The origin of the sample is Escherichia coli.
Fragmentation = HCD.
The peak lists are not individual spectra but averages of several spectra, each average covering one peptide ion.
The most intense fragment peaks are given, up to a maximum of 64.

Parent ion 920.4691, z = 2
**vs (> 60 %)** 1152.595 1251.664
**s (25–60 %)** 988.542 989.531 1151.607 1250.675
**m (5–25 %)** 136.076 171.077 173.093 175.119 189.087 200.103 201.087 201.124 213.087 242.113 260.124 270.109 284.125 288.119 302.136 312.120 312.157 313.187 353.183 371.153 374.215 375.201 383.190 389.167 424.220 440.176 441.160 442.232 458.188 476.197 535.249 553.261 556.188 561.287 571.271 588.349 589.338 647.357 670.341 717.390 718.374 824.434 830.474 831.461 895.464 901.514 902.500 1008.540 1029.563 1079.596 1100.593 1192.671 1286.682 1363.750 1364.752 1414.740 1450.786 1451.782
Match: VGVLSNDFFVN(+0.98)LLDMR 50%; or VGVLSN(+0.98)DFFVNLLDMR 10%; or another sequence or form 40%
The doubt is over which residue is modified.
Ions assigned for the first candidate: 175.119 = y1 | 647.357 = y5 | 1008.540 = y8